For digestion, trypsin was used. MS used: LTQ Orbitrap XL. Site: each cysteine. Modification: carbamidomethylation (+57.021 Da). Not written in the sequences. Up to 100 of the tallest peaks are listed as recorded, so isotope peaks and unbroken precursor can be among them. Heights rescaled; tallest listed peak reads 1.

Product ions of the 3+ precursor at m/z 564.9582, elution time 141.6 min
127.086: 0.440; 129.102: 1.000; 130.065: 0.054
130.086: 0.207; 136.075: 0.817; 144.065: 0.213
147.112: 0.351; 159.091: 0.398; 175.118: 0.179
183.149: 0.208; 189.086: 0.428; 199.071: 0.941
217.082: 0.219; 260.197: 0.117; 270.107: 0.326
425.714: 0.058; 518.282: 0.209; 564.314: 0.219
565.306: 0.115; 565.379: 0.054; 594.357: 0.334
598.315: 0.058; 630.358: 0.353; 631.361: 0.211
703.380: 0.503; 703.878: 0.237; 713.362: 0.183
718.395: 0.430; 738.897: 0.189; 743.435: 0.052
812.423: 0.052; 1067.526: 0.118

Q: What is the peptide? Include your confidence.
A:
1. DTAPLKDAYSIEELK	0.99

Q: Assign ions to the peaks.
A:
| m/z | ion |
|---|---|
| 147.11 | y1 |
| 260.20 | y2 |
| 518.28 | y4 |
| 718.40 | y6 |
| 1067.53 | y9 |
| 598.32 | y10 2+ |
| 703.38 | y12 2+ |
| 738.90 | y13 2+ |
| 217.08 | b2 |
| 812.42 | b8 |
| 129.10 | y1-H2O |
| 130.09 | y1-NH3 |
| 199.07 | b2-H2O |
| 270.11 | b3-H2O |
| 189.09 | a2 |
| 136.08 | imm. Y |
| 703.88 | y12 2+ 13C |